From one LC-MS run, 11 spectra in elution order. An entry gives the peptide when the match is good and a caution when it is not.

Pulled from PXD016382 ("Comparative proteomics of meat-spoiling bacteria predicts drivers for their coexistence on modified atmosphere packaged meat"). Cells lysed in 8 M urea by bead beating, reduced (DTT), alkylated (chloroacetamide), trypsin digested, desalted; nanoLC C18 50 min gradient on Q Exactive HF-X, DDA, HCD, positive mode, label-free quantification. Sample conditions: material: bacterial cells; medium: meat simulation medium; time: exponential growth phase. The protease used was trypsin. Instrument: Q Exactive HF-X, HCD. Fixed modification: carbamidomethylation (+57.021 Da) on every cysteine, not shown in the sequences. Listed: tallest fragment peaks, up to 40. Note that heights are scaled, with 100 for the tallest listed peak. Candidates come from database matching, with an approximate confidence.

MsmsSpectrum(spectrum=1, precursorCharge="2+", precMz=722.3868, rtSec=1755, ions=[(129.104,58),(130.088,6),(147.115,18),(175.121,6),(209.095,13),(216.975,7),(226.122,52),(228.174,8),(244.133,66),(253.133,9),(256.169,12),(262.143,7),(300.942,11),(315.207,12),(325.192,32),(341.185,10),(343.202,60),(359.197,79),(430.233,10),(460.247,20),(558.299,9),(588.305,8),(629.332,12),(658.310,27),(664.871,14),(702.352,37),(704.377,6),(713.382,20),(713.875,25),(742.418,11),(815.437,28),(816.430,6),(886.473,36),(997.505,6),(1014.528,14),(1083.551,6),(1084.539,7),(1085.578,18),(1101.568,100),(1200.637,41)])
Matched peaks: 147.115 (y1 +K), 262.143 (y2 +D), 359.197 (y3 +P), 460.247 (y4 +T), 588.305 (y5 +Q), 702.352 (y6 +N), 815.437 (y7 +I), 886.473 (y8 +A), 1014.528 (y9 +Q), 1101.568 (y10 +S), 1200.637 (y11 +V), 664.871 (y12^2 +K), 244.133 (b2 +DK), 343.202 (b3 +V), 430.233 (b4 +S), 558.299 (b5 +Q), 629.332 (b6 +A), 742.418 (b7 +I), 1085.578 (b10 +NQT), 129.104 (y1-H2O), 130.088 (y1-NH3), 341.185 (y3-H2O), 997.505 (y9-NH3), 1083.551 (y10-H2O), 1084.539 (y10-NH3), 226.122 (b2-H2O), 325.192 (b3-H2O), 315.207 (a3), 713.382 (p-H2O^2), 713.875 (p-NH3^2), 228.174 (int. KV)
Potential peptides:
#1 DKVSQAINQTPDK | 99%
Cleavages seen: 12 of 12
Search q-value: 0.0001

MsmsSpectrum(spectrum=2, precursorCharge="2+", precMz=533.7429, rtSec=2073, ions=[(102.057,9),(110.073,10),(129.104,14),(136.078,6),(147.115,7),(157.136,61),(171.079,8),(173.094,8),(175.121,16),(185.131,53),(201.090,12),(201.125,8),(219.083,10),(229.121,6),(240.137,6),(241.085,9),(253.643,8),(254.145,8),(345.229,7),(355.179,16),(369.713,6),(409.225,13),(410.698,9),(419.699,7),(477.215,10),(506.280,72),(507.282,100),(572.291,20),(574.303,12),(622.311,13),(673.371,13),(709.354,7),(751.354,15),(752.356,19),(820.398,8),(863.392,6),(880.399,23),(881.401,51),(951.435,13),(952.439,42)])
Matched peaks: 175.121 (y1 +R), 345.229 (y3 +GI), 574.303 (y5 +ND), 673.371 (y6 +V), 820.398 (y7 +M(ox)), 219.083 (a2)
Potential peptides:
#1 DMM(ox)VNDGIR | 85%
#2 something else | 15%
Cleavages seen: 5 of 8
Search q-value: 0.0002

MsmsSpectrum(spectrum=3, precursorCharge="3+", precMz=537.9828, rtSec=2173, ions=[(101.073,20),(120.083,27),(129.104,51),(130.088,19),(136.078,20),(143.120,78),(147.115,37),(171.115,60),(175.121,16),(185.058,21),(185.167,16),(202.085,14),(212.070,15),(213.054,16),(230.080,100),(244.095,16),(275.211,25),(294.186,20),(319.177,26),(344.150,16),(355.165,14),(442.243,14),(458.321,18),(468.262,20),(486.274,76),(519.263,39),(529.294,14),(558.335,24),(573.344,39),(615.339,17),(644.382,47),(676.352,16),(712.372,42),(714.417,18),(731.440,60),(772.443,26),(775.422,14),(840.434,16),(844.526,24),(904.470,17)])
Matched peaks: 147.115 (y1 +K), 275.211 (y2 +K), 558.335 (y5 +PAD), 615.339 (y12^2), 171.115 (b2 +VA), 129.104 (y1-H2O), 130.088 (y1-NH3), 143.120 (a2), 101.073 (Q immonium)
Potential peptides:
#1 VAVIGQTGNLTPADKK | 90%
Cleavages seen: 5 of 15
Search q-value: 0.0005

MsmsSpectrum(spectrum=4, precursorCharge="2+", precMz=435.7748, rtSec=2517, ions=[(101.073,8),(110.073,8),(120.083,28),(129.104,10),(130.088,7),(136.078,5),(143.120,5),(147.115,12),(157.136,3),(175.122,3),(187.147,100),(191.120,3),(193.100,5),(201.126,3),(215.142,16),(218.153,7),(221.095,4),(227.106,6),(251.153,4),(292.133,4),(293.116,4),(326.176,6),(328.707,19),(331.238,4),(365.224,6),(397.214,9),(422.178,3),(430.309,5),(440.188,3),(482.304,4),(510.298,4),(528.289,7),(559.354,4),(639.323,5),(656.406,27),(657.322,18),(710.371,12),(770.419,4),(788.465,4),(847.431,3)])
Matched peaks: 147.115 (y1 +K), 331.238 (y3 +AL), 430.309 (y4 +V), 559.354 (y5 +E), 656.406 (y6 +P), 328.707 (y6^2), 215.142 (b2 +TL), 129.104 (y1-H2O), 130.088 (y1-NH3), 187.147 (a2), 227.106 (int. PE), 326.176 (int. PEV), 397.214 (int. PEVA), 510.298 (int. PEVAL)
Potential peptides:
#1 TLPEVALK | 98%
Cleavages seen: 5 of 7
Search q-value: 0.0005

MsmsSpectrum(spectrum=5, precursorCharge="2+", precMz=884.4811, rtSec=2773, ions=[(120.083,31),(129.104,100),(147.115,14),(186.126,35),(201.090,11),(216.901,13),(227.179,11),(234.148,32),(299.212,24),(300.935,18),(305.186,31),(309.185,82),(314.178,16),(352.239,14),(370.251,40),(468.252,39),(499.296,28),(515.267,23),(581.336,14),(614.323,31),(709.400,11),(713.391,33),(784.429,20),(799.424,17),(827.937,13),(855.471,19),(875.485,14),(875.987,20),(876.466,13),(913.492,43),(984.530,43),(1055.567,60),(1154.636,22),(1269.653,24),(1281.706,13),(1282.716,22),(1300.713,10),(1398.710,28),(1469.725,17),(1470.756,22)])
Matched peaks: 147.115 (y1 +K), 234.148 (y2 +S), 305.186 (y3 +A), 468.252 (y4 +Y), 581.336 (y5 +I), 709.400 (y6 +Q), 913.492 (y8 +GF), 984.530 (y9 +A), 1055.567 (y10 +A), 1154.636 (y11 +V), 1269.653 (y12 +D), 1398.710 (y13 +E), 799.424 (y15^2 +KA), 827.937 (y16^2 +G), 299.212 (b3 +LGK), 370.251 (b4 +A), 499.296 (b5 +E), 614.323 (b6 +D), 713.391 (b7 +V), 784.429 (b8 +A), 855.471 (b9 +A), 1300.713 (b13), 129.104 (y1-H2O), 352.239 (b4-H2O), 186.126 (int. GK), 201.090 (int. AE), 120.083 (F immonium)
Potential peptides:
#1 LGKAEDVAAGFQIYASK | 99%
Cleavages seen: 15 of 16
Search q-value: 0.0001

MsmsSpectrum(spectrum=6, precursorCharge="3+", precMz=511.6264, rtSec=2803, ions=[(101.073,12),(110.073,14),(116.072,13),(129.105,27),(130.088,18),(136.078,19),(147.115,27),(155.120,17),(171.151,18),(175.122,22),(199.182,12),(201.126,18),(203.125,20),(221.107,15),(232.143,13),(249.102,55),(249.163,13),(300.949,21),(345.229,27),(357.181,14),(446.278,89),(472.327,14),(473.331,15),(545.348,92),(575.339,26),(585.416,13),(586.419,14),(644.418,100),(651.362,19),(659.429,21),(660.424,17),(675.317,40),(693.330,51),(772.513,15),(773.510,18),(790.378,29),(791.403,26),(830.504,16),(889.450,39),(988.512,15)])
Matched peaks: 175.122 (y1 +R), 232.143 (y2 +G), 345.229 (y3 +I), 446.278 (y4 +T), 545.348 (y5 +V), 644.418 (y6 +V), 693.330 (b6), 790.378 (b7 +P), 889.450 (b8 +V), 988.512 (b9 +V), 651.362 (b12^2 +VTI), 675.317 (b6-H2O), 201.126 (int. VT), 110.073 (H immonium)
Potential peptides:
#1 ETHPLDPVVVTIGR | 99%
Cleavages seen: 8 of 13
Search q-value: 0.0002

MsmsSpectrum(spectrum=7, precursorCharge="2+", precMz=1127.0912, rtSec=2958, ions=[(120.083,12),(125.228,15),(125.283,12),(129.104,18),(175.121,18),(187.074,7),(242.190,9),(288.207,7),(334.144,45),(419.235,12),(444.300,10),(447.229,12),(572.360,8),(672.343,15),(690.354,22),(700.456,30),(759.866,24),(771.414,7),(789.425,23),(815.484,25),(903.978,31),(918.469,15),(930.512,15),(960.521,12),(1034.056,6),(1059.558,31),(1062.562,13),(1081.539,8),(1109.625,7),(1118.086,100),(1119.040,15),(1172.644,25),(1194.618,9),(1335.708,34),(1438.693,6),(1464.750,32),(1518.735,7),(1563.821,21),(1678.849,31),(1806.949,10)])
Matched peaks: 175.121 (y1 +R), 288.207 (y2 +I), 444.300 (y4 +GV), 572.360 (y5 +Q), 700.456 (y6 +K), 815.484 (y7 +D), 930.512 (y8 +D), 1059.558 (y9 +E), 1172.644 (y10 +I), 1335.708 (y11 +Y), 1464.750 (y12 +E), 1563.821 (y13 +V), 1678.849 (y14 +D), 1806.949 (y15 +K), 903.978 (y15^2), 960.521 (y16^2 +I), 1034.056 (y17^2 +F), 1062.562 (y18^2 +G), 187.074 (b2 +EG), 334.144 (b3 +F), 447.229 (b4 +I), 690.354 (b6 +KD), 789.425 (b7 +V), 918.469 (b8 +E), 1081.539 (b9 +Y), 1194.618 (b10 +I), 1438.693 (b12 +ED), 672.343 (b6-H2O), 771.414 (b7-H2O), 419.235 (a4), 1118.086 (p-H2O^2), 242.190 (int. IK), 120.083 (F immonium)
Potential peptides:
#1 EGFIKDVEYIEDDKQGVIR | 99%
Cleavages seen: 17 of 18
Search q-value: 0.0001

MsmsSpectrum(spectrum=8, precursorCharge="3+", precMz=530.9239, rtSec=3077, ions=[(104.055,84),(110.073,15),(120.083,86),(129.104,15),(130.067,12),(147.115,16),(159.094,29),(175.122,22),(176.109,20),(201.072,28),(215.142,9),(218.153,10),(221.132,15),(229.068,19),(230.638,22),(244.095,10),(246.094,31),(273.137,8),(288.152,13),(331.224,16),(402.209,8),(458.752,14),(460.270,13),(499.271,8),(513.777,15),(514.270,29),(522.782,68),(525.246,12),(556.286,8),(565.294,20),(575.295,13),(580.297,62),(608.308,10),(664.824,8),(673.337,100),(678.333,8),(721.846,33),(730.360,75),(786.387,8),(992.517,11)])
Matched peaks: 175.122 (y1 +R), 331.224 (y2 +R), 460.270 (y3 +E), 230.638 (y3^2), 575.295 (y4 +D), 288.152 (y4^2), 402.209 (y6^2 +LD), 458.752 (y7^2 +L), 522.782 (y8^2 +Q), 580.297 (y9^2 +D), 673.337 (y10^2 +W), 730.360 (y11^2 +N), 246.094 (b2 +MN), 786.387 (y6-NH3), 513.777 (y8-H2O^2), 514.270 (y8-NH3^2), 664.824 (y10-NH3^2), 721.846 (y11-NH3^2), 229.068 (b2-NH3), 525.246 (p-NH3^3), 244.095 (int. DQ), 104.055 (M immonium), 159.094 (W immonium)
Potential peptides:
#1 MNWDQLLDDERR | 99%
Cleavages seen: 10 of 11
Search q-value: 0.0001

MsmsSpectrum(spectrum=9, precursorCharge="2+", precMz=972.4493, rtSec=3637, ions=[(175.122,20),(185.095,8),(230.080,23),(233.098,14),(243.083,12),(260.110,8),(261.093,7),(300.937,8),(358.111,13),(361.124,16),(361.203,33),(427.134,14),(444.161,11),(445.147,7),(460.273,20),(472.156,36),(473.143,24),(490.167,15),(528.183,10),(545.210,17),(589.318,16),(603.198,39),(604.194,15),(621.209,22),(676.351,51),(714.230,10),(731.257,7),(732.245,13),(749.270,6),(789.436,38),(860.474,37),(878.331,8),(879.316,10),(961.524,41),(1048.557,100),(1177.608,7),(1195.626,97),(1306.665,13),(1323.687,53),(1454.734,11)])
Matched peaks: 175.122 (y1 +R), 361.203 (y2 +W), 460.273 (y3 +V), 589.318 (y4 +E), 676.351 (y5 +S), 789.436 (y6 +L), 860.474 (y7 +A), 961.524 (y8 +T), 1048.557 (y9 +S), 1195.626 (y10 +F), 1323.687 (y11 +Q), 1454.734 (y12 +M), 261.093 (b2 +EM), 490.167 (b4 +DN), 621.209 (b5 +M), 749.270 (b6 +Q), 1177.608 (y10-H2O), 1306.665 (y11-NH3), 243.083 (b2-H2O), 358.111 (b3-H2O), 472.156 (b4-H2O), 473.143 (b4-NH3), 603.198 (b5-H2O), 731.257 (b6-H2O), 732.245 (b6-NH3), 878.331 (b7-H2O), 879.316 (b7-NH3), 233.098 (a2), 230.080 (int. DN), 260.110 (int. MQ), 361.124 (int. MDN)
Potential peptides:
#1 EMDNMQFSTALSEVWR | 99%
Cleavages seen: 13 of 15
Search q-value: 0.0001

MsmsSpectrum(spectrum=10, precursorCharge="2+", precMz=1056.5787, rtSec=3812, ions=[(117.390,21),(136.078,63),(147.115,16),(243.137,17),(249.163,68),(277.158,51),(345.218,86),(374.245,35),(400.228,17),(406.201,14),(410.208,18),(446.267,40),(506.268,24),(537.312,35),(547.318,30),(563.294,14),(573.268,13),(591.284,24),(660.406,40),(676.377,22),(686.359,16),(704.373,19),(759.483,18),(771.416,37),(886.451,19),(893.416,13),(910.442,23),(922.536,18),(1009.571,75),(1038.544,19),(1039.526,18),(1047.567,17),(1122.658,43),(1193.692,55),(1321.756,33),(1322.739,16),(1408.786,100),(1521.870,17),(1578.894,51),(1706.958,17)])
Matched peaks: 147.115 (y1 +K), 345.218 (y3 +PT), 446.267 (y4 +T), 547.318 (y5 +T), 660.406 (y6 +L), 922.536 (y8 +YV), 1009.571 (y9 +S), 1122.658 (y10 +I), 1193.692 (y11 +A), 1321.756 (y12 +Q), 1408.786 (y13 +S), 1521.870 (y14 +L), 1578.894 (y15 +G), 1706.958 (y17 +GA), 277.158 (b2 +YL), 406.201 (b3 +E), 591.284 (b6 +GAG), 704.373 (b7 +L), 686.359 (b7-H2O), 249.163 (a2), 563.294 (a6), 676.377 (a7), 1047.567 (p-H2O^2), 243.137 (int. LE), 136.078 (Y immonium)
Potential peptides:
#1 YLEGAGLSQAISYVLTTPTK | 99%
Cleavages seen: 15 of 19
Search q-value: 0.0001

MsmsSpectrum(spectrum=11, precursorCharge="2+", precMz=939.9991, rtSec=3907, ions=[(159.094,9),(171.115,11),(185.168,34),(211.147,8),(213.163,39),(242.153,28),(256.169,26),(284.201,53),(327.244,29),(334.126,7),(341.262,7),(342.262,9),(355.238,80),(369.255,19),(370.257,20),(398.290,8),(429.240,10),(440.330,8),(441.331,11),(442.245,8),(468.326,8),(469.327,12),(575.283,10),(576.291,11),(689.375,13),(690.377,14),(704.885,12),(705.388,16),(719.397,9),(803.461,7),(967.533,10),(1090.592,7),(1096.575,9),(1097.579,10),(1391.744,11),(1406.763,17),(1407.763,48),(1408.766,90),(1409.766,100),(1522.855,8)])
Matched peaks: 429.240 (y4), 1090.592 (y10), 159.094 (W immonium)
Potential peptides:
#1 TIWM(ox)LQAFLDKSPLAE | 60%
#2 something else | 40%